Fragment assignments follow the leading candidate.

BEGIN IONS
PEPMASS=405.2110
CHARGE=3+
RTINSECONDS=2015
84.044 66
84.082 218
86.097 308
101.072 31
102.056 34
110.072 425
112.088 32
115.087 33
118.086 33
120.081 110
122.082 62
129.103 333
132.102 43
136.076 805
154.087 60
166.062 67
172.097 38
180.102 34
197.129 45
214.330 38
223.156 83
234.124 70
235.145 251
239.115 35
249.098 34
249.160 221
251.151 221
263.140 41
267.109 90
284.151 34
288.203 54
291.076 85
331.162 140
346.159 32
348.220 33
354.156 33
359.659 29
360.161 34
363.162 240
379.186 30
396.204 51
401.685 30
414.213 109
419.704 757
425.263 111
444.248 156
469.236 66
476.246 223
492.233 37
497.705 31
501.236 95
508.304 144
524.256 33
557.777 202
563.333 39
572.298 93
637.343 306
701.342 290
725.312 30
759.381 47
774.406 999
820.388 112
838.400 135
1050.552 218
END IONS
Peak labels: 132.102 -> y1 +I | 288.203 -> y2 +R | 425.263 -> y3 +H | 572.298 -> y4 +M[+15.9949] | 701.342 -> y5 +E | 838.400 -> y6 +H | 419.704 -> y6²⁺ | 476.246 -> y7²⁺ +L | 557.777 -> y8²⁺ +Y | 263.140 -> b2 +VY | 508.304 -> y4-CH4SO | 637.343 -> y5-CH4SO | 774.406 -> y6-CH4SO | 820.388 -> y6-H2O | 444.248 -> y7-CH4SO²⁺ | 1050.552 -> y8-CH4SO | 235.145 -> a2 | 223.156 -> int LH-CO | 239.115 -> int HE-CO | 249.098 -> int HE-H2O | 251.151 -> int LH | 267.109 -> int HE | 414.213 -> int YLH | 84.044 -> E-H2O immonium | 86.097 -> L/I immonium | 102.056 -> E immonium | 110.072 -> H immonium | 112.088 -> R-NH3 immonium | 136.076 -> Y immonium
Top hit: VYLHEM[+15.9949]HRI (99%)
Chemical formula: C54H84N16O14S
Calculated monoisotopic mass: 1212.6074 Da
Precursor mass error: +3.1 ppm
Intensity explained: 72%
Bonds covered: 8 of 8
Protein match: Microtubule-associated protein 9 (MAP9, Q49MG5)
Protein positions: 438-446
Measured neutral mass: 1212.611 Da
Residues the ladder does not order: none

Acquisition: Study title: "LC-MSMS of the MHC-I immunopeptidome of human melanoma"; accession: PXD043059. Species sampled: Homo sapiens. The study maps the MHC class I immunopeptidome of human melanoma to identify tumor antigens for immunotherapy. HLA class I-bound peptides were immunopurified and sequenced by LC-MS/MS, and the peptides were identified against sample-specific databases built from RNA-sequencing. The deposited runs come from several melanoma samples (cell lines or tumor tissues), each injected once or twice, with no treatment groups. Sample details: extract: MHC class I immunoprecipitated peptides. There was no protease digestion in this experiment. The instrument used was orbitrap.